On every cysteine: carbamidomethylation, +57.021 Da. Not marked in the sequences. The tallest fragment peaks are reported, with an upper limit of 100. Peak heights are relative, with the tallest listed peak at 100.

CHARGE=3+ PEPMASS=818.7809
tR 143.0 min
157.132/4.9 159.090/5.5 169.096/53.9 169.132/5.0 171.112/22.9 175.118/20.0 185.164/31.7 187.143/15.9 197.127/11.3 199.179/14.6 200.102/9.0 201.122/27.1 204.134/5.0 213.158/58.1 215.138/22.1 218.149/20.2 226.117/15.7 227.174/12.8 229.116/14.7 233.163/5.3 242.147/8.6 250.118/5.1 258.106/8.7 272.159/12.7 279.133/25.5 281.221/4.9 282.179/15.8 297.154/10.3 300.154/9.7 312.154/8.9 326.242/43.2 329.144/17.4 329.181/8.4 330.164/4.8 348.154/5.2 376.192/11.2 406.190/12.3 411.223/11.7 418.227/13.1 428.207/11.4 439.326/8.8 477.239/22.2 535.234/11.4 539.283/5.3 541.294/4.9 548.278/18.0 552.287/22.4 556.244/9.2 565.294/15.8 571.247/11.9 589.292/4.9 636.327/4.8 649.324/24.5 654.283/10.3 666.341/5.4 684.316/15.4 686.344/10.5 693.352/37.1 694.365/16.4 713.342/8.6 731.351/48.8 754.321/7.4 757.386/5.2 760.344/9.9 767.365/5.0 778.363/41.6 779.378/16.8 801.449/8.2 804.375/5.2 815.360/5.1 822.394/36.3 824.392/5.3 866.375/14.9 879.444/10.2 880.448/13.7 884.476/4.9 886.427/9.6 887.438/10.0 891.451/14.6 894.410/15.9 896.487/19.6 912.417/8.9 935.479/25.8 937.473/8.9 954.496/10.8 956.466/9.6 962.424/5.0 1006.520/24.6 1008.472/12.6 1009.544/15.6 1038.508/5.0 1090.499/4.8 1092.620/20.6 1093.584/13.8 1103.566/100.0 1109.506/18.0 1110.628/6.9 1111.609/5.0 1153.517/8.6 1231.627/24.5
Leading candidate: VLLLGNGDNITLGAPAIEGAFAEAK
Certainty: 99%
Lower-ranked matches: -
Mods: none | Calculated mass: 2453.3166 Da | Precursor error: +1.7 ppm | Bond coverage: 14 of 24 | Neutral mass: 2453.321 Da | Order not shown by the fragments: V1-L2, G5-N9, I10-L12, G13-A14, A22-E23, A24-K25
Peak identities:
a2	185.164
y2-NH3	201.122
b2	213.158
y2	218.149
internal-GAP	226.117
internal-LGA	242.147
internal-EGA	258.106
internal-TLG	272.159
internal-PAI	282.179
internal-GAPA	297.154
internal-IEG	300.154
b3	326.242
y3-H2O	329.181
y3-NH3	330.164
internal-FAE	348.154
internal-PAIE	411.223
y4	418.227
b4	439.326
internal-PAIEGA	539.283
y11++	552.287
y5	565.294
y6	636.327
y7	693.352
y8	822.394
b9-NH3	879.444
b9	896.487
y9	935.479
y10	1006.520
b11-NH3	1093.584
y11	1103.566
y13	1231.627

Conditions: Proteins were cut into peptides with trypsin. What were the spectra measured on? Q Exactive.